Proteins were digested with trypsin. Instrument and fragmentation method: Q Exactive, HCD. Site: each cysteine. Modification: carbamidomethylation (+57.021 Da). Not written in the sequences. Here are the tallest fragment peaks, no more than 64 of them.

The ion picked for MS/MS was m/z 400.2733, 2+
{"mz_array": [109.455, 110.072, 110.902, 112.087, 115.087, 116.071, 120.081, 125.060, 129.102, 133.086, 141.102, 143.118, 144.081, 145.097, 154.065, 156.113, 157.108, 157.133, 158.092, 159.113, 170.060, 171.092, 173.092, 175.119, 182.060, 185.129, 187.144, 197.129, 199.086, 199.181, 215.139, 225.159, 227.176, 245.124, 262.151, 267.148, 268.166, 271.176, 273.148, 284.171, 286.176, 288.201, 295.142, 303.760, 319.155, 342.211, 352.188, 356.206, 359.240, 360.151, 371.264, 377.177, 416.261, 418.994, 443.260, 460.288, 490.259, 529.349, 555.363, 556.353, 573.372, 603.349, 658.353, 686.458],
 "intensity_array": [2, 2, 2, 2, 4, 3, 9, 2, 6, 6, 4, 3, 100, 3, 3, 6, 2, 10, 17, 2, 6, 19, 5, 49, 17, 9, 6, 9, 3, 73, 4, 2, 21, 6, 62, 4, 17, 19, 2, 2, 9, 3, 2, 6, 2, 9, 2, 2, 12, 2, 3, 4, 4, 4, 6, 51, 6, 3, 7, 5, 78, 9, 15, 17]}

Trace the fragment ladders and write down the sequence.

The precursor is at m/z 400.2733, its charge is 2+, and its neutral mass is 798.532 Da.

The y-ion series, read from the C-terminus, with a start of 19.018 (water plus a proton):
y1 175.119: +156.101 = R
y2 288.201: +113.082 = L/I
y3 359.240: +71.039 = A
y4 460.288: +101.048 = T
y5 573.372: +113.084 = L/I
y6 686.458: +113.086 = L/I
What is left from the last y ion to MH+: 113.08 = L/I

Match: LLITAIR, calculated mass 798.533 Da. The mass differences alone cannot distinguish L from I.

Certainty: near certain, 99%
Ion assignments: 175.119: y1 +R; 288.201: y2 +I; 359.240: y3 +A; 460.288: y4 +T; 573.372: y5 +I; 686.458: y6 +L; 227.176: b2 +LL; 157.108: y1-H2O; 158.092: y1-NH3; 271.176: y2-NH3; 342.211: y3-NH3; 443.260: y4-NH3; 555.363: y5-H2O; 199.181: a2; 145.097: internal-TA-CO; 157.133: internal-AI-CO; 173.092: internal-TA; 185.129: internal-AI; 187.144: internal-IT-CO; 197.129: internal-IT-H2O; 215.139: internal-IT; 268.166: internal-ITA-H2O; 286.176: internal-ITA; 112.087: R-NH3 immonium